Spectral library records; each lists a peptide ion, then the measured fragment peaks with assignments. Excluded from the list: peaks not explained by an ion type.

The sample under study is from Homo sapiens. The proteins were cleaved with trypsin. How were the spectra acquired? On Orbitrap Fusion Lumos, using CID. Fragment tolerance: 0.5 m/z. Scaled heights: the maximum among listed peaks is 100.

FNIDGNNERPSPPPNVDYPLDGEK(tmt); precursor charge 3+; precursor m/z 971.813
m/z 376.4, h 10, assignment y1
m/z 444.4, h 15, assignment y6^2+
m/z 525.9, h 11, assignment y7^2+
m/z 562.4, h 29, assignment y3
m/z 563.4, h 5, assignment y3 isotope
m/z 677.4, h 13, assignment y4
m/z 678.3, h 4, assignment y4 isotope
m/z 786.9, h 12, assignment y12^2+
m/z 790.5, h 5, assignment y5
m/z 825.6, h 11, assignment b15^2+
m/z 835.8, h 100, assignment y13^2+
m/z 869.6, h 8, assignment y6-18
m/z 875.1, h 17, assignment b16^2+
m/z 885.2, h 8, assignment y22^3+
m/z 887.6, h 83, assignment y6
m/z 888.6, h 40, assignment y6 isotope
m/z 927.8, h 42, assignment y15^2+
m/z 932.8, h 33, assignment b17^2+
m/z 996.7, h 9, assignment y16-18^2+
m/z 1014.3, h 45, assignment b18^2+
m/z 1050.7, h 29, assignment y7
m/z 1051.7, h 17, assignment y7 isotope
m/z 1060.5, h 33, assignment b9
m/z 1061.5, h 16, assignment b9 isotope
m/z 1127.6, h 11, assignment y18^2+
m/z 1165.8, h 16, assignment y8
m/z 1166.7, h 15, assignment y8 isotope
m/z 1213.0, h 24, assignment y20^2+
m/z 1226.7, h 8, assignment b11-18
m/z 1227.7, h 13, assignment b11-17
m/z 1244.7, h 23, assignment b11
m/z 1245.7, h 22, assignment b11 isotope
m/z 1475.9, h 4, assignment y11
Conf.: 99%

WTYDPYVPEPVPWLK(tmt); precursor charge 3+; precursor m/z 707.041
m/z 376.2, h 11, assignment y1
m/z 377.1, h 2, assignment y1 isotope
m/z 386.8, h 50, assignment y4^2+
m/z 423.2, h 4, assignment a3
m/z 489.3, h 14, assignment y2
m/z 490.3, h 2, assignment y2 isotope
m/z 597.9, h 100, assignment y8^2+
m/z 624.8, h 2, assignment b10^2+
m/z 635.3, h 2, assignment a5
m/z 647.3, h 5, assignment y9^2+
m/z 674.3, h 6, assignment b11^2+
m/z 772.5, h 15, assignment y4
m/z 773.3, h 3, assignment y4 isotope
m/z 777.6, h 5, assignment y11^2+
m/z 826.2, h 3, assignment b6
m/z 925.4, h 35, assignment b7
m/z 926.4, h 12, assignment b7 isotope
m/z 1151.5, h 3, assignment b9
m/z 1152.5, h 2, assignment b9 isotope
m/z 1347.6, h 17, assignment b11
m/z 1348.6, h 8, assignment b11 isotope
Conf.: 99%